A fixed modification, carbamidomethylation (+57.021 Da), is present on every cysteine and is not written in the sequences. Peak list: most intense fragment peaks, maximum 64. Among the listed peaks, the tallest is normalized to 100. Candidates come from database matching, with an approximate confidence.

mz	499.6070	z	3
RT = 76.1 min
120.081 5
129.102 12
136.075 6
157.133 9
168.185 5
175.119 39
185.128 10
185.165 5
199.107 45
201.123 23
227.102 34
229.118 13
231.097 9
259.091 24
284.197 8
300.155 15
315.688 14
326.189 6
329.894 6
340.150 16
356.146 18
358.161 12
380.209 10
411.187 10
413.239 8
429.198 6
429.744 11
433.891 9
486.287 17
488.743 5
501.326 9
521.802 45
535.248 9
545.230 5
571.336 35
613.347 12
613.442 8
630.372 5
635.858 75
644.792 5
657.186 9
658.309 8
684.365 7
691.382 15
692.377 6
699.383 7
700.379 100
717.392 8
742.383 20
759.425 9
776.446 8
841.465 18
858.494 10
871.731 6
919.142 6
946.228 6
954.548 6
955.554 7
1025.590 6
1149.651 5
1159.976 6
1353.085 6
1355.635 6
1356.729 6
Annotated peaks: 175.119 y1, 501.326 y4, 630.372 y5, 315.688 y5²⁺, 380.209 y6²⁺, 858.494 y7, 429.744 y7²⁺, 486.287 y8²⁺, 521.802 y9²⁺, 571.336 y10²⁺, 635.858 y11²⁺, 700.379 y12²⁺, 227.102 b2, 356.146 b3, 613.347 y5-NH3, 742.383 y6-NH3, 841.465 y7-NH3, 954.548 y8-NH3, 1025.590 y9-NH3, 691.382 y12-H2O²⁺, 199.107 a2, 157.133 internal AI-CO, 185.128 internal AI, 201.123 internal EV-CO, 229.118 internal EV, 231.097 internal EE-CO, 259.091 internal EE, 284.197 internal VAI, 300.155 internal EVA, 340.150 internal EEV-H2O, 358.161 internal EEV, 413.239 internal EVAI, 429.198 internal EEVA, 955.554 y8-NH3+i
Ranked matches:
1. PEEVAIVEELGRR - high
PTMs: none
Calculated monoisotopic mass: 1495.7995 Da
Error: -0.2 ppm
Backbone bonds with an ion: 10 of 12
Protein match: Pro-glucagon (GCG, P01275)
Protein positions: 133-145
Observed mass: 1495.799 Da
Stretches of unproven order: L10-R12

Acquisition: Material from Homo sapiens was analysed. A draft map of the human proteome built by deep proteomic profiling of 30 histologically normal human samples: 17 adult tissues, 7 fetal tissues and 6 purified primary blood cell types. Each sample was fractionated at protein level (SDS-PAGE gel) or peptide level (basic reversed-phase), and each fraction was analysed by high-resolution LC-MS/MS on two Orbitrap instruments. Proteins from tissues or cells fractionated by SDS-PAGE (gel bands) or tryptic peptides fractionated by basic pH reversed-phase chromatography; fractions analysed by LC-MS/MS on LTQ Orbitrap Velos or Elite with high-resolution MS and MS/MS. Recorded for this sample: clinical group: histologically normal; time: fetal; material: gut; extract: basic reversed-phase peptide fractionation; method: basic reversed-phase fractionation, LTQ Orbitrap Elite; fraction: 04. Fragmentation technique: HCD.